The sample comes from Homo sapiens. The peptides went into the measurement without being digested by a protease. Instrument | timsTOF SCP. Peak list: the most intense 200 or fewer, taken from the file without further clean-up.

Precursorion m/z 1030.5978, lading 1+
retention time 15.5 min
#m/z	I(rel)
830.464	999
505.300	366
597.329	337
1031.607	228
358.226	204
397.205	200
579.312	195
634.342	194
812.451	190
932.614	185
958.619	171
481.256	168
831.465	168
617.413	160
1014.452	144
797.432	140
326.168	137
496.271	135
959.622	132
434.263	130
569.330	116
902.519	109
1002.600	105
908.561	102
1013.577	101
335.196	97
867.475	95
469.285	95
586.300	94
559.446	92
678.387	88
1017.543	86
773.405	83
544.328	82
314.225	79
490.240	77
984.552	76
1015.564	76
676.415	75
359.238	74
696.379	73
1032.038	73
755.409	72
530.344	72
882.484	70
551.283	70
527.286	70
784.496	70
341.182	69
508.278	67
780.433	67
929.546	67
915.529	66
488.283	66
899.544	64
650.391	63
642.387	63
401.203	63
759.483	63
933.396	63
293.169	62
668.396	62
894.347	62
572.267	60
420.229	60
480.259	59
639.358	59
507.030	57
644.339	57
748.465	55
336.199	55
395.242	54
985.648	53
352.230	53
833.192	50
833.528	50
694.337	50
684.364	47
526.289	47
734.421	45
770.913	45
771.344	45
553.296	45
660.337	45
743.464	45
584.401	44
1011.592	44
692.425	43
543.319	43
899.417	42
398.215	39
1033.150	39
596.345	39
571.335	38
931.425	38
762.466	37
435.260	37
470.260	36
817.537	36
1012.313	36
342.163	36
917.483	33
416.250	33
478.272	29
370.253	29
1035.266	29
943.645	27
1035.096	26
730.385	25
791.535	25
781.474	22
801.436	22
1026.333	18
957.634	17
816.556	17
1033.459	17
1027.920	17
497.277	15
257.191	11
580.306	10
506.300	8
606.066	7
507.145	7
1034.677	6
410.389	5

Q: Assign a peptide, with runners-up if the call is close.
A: TVPVEAVTSK
How sure: 99%

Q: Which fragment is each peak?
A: 326.168: internal PVE | 335.196: y3 | 397.205: internal PVEA | 398.215: internal PVEA 13C | 401.203: internal EAVT | 416.250: y4-H2O | 434.263: y4 | 435.260: y4 13C | 488.283: y5-NH3 | 496.271: internal PVEAV | 497.277: internal PVEAV 13C | 505.300: y5 | 506.300: y5 13C | 508.278: b5-H2O | 526.289: b5 | 569.330: a6 | 579.312: b6-H2O | 580.306: b6-H2O 13C | 597.329: b6 | 634.342: y6 | 678.387: b7-H2O | 797.432: b8 | 812.451: y8-H2O | 830.464: y8 | 831.465: y8 13C | 929.546: y9

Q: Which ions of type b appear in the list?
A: b5, b6 and b8.

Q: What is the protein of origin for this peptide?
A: Src substrate cortactin (CTTN, Q14247), residues 337 to 346.

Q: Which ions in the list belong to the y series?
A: y3, y4, y5, y6, y8 and y9.